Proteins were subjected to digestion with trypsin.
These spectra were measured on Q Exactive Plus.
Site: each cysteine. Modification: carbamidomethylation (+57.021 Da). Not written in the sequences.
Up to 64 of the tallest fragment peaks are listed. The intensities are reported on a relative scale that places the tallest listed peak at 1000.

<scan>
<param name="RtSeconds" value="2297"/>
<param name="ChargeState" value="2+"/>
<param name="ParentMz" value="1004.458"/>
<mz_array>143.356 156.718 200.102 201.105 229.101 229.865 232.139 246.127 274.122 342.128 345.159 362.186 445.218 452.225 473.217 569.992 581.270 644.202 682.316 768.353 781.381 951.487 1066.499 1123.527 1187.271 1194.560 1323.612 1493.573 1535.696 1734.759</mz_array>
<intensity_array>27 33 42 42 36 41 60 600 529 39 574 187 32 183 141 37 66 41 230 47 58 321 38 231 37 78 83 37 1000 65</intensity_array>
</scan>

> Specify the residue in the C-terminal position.
Residue: arginine (R).

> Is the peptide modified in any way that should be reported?
Modifications to report: none.

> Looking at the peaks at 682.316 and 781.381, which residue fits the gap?
Gap of 99.065 observed, consistent with residue mass 99.068 for valine (V).

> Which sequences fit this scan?
CLAQPDEAGDGLVTEGYGR (almost certain, 99%)

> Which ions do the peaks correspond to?
232.139	y2+
452.225	y4+
581.270	y5+
682.316	y6+
781.381	y7+
951.487	y9+
1066.499	y10+
1123.527	y11+
1194.560	y12+
1323.612	y13+
1535.696	y15+
768.353	y15++
1734.759	y17+
274.122	b2+
345.159	b3+
473.217	b4+
246.127	a2+
200.102	internal-AQ
342.128	internal-PDE

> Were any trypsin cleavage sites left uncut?
It has none.

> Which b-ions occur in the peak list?
b2, b3 and b4.